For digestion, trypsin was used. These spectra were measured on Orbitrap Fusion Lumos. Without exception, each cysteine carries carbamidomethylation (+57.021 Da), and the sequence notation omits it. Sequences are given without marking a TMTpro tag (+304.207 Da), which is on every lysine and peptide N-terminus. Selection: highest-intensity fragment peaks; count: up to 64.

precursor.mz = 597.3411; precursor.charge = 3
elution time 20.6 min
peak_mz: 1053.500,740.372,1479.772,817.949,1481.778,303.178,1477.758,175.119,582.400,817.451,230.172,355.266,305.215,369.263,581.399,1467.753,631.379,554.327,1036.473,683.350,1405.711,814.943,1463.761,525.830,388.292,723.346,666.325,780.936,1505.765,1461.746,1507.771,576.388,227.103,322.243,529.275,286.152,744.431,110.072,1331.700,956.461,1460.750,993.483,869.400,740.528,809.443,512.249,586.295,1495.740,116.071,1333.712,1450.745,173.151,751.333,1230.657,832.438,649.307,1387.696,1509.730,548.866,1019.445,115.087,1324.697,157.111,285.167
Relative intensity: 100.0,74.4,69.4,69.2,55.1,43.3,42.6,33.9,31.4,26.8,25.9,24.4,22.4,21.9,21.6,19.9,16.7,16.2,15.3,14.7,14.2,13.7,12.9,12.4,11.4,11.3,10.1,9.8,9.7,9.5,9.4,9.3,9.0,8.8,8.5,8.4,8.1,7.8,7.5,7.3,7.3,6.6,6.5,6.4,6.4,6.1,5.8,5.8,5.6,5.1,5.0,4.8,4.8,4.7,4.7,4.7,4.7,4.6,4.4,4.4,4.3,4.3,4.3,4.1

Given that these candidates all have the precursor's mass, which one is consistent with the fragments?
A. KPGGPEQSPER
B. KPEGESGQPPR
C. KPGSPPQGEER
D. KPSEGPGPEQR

D; KPSEGPGPEQR.

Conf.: high
Matched peaks:
* 175.119 = y_1
* 303.178 = y_2
* 529.275 = y_4
* 586.295 = y_5
* 683.350 = y_6
* 740.372 = y_7
* 956.461 = y_9
* 1053.500 = y_10
* 369.263 = b_1 2+
* 525.830 = b_4 2+
* 631.379 = b_7 2+
* 744.431 = b_9 2+
* 285.167 = y_2-H2O
* 286.152 = y_2-NH3
* 512.249 = y_4-NH3
* 666.325 = y_6-NH3
* 723.346 = y_7-NH3
* 1036.473 = y_10-NH3
* 305.215 = tag ion